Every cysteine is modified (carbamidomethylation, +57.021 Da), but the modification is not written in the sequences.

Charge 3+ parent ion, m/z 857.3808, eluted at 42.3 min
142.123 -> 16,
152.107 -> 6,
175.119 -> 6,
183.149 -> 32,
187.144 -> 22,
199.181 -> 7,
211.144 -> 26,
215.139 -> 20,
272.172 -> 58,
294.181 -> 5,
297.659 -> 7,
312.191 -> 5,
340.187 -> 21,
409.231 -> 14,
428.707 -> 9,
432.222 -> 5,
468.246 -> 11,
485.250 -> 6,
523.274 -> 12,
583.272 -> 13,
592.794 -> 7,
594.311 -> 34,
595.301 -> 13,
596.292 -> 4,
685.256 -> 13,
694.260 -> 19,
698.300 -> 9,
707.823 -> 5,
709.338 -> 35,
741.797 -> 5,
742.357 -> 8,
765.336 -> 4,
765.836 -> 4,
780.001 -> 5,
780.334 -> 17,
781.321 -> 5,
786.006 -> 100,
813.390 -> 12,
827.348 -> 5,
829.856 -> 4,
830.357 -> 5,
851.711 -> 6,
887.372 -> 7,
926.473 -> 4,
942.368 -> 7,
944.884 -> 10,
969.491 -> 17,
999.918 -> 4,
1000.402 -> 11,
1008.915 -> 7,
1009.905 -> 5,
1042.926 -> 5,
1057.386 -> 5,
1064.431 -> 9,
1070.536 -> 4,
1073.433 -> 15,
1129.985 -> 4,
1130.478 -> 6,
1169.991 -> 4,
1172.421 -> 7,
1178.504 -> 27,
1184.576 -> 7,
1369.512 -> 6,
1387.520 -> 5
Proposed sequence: LTPLEQDDEDDDNTLFDANHPR (very high, 99%)
Chemical formula: C107H160N30O44
Calculated mass: 2569.1205 Da
Share of listed intensity explained: 77%
Protein's organism: Homo sapiens
Measured neutral mass: 2569.121 Da
Order not shown by the fragments: L1-T2
Peak annotations:
  175.119 y1
  272.172 y2
  409.231 y3
  523.274 y4
  594.311 y5
  297.659 y5^2
  709.338 y6
  428.707 y7^2
  969.491 y8
  485.250 y8^2
  1070.536 y9
  1184.576 y10
  592.794 y10^2
  707.823 y12^2
  765.336 y13^2
  829.856 y14^2
  887.372 y15^2
  944.884 y16^2
  1008.915 y17^2
  1073.433 y18^2
  1129.985 y19^2
  1178.504 y20^2
  786.006 y20^3
  215.139 b2
  312.191 b3
  1000.402 y17-NH3^2
  1064.431 y18-H2O^2
  1169.991 y20-NH3^2
  294.181 b3-H2O
  187.144 a2
  851.711 p-NH3^3
  183.149 int(PL-CO)
  211.144 int(PL)
  340.187 int(PLE)
  468.246 int(PLEQ)
  583.272 int(PLEQD)
  698.300 int(PLEQDD)
  765.836 y13^2 isotope
  830.357 y14^2 isotope
  1130.478 y19^2 isotope

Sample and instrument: Taxon: Homo sapiens. Dissociation method: HCD.